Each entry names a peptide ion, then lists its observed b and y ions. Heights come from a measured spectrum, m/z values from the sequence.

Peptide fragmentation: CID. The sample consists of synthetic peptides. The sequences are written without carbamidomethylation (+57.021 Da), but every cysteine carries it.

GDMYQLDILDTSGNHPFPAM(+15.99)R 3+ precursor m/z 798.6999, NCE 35
304.0962 [46] (b3)
319.1600 [6] (y5^2+)
322.1544 [6] (y2)
367.6863 [16] (y6^2+)
393.1915 [6] (y3)
436.2158 [15] (y7^2+)
467.1595 [83] (b4)
490.2442 [33] (y4)
493.2373 [18] (y8^2+)
521.7480 [38] (y9^2+)
565.2640 [67] (y10^2+)
595.2181 [92] (b5)
615.7878 [82] (y11^2+)
637.3126 [29] (y5)
673.3013 [391] (y12^2+)
708.3021 [147] (b6)
729.8433 [546] (y13^2+)
734.3654 [116] (y6)
786.3854 [304] (y14^2+)
823.3291 [42] (b7)
830.8672 [7] (b15^2+)
843.8989 [928] (y15^2+)
871.4243 [7] (y7)
879.3936 [26] (b16^2+)
900.4409 [999] (y16^2+)
936.4131 [149] (b8)
952.9278 [18] (b17^2+)
964.4702 [881] (y17^2+)
985.4672 [23] (y8)
1001.4542 [10] (b18^2+)
1036.9728 [13] (b19^2+)
1042.4888 [16] (y9)
1046.0018 [478] (y18^2+)
1049.4972 [112] (b9)
1110.4905 [12] (b20^2+)
1111.5221 [72] (y19^2+)
1129.5208 [9] (y10)
1164.5242 [23] (b10)
1230.5684 [16] (y11)
1265.5718 [6] (b11)
1345.5953 [3] (y12)
1352.6039 [20] (b12)
1409.6254 [5] (b13)
1458.6794 [2] (y13)
1571.7634 [1] (y14)

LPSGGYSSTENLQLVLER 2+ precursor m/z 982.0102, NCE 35
298.1761 [13] (b3)
304.1616 [30] (y2)
355.1976 [21] (b4)
412.2191 [22] (b5)
417.2456 [438] (y3)
516.3140 [254] (y4)
557.3168 [51] (y9^2+)
575.2824 [115] (b6)
629.3981 [384] (y5)
651.3566 [8] (y11^2+)
662.3144 [24] (b7)
694.8726 [15] (y12^2+)
749.3464 [48] (b8)
757.4567 [420] (y6)
776.4043 [13] (y13^2+)
833.4258 [33] (y15^2+)
850.3941 [46] (b9)
870.5407 [204] (y7)
876.9418 [40] (y16^2+)
925.4681 [865] (y17^2+)
984.5837 [38] (y8)
1093.4796 [101] (b11)
1113.6262 [307] (y9)
1206.5637 [111] (b12)
1214.6740 [445] (y10)
1301.7059 [643] (y11)
1334.6223 [112] (b13)
1388.7380 [999] (y12)
1447.7063 [115] (b14)
1546.7748 [230] (b15)
1551.8013 [182] (y13)
1608.8228 [72] (y14)
1659.8589 [46] (b16)
1665.8442 [132] (y15)
1752.8762 [233] (y16)
1788.9014 [56] (b17)
1849.9291 [7] (y17)

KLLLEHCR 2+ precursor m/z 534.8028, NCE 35
175.1190 [134] (y1)
242.1863 [93] (b2)
299.2021 [16] (b5^2+)
301.1292 [18] (y4^2+)
335.1496 [238] (y2)
355.2704 [133] (b3)
357.6712 [107] (y5^2+)
414.2133 [368] (y6^2+)
468.3544 [200] (b4)
470.7553 [999] (y7^2+)
472.2085 [647] (y3)
597.3970 [187] (b5)
601.2511 [775] (y4)
714.3351 [820] (y5)
734.4559 [117] (b6)
827.4193 [983] (y6)
894.4866 [89] (b7)
940.5033 [460] (y7)

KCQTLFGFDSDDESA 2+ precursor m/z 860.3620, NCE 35
289.1329 [24] (b2)
306.1296 [14] (y3)
417.1915 [34] (b3)
418.2102 [2] (b7^2+)
421.1565 [17] (y4)
518.2391 [85] (b4)
536.1835 [31] (y5)
549.2579 [1] (b9^2+)
592.7739 [3] (b10^2+)
623.2155 [98] (y6)
631.3232 [691] (b5)
650.2874 [43] (b11^2+)
707.8008 [83] (b12^2+)
738.2424 [317] (y7)
772.3221 [374] (b13^2+)
778.3916 [999] (b6)
815.8381 [483] (b14^2+)
835.4131 [250] (b7)
885.3109 [110] (y8)
942.3323 [726] (y9)
982.4815 [773] (b8)
1089.4008 [878] (y10)
1097.5084 [315] (b9)
1184.5405 [109] (b10)
1202.4847 [157] (y11)
1299.5674 [135] (b11)
1303.5325 [73] (y12)
1414.5944 [106] (b12)
1431.5911 [26] (y13)
1543.6370 [82] (b13)
1591.6217 [2] (y14)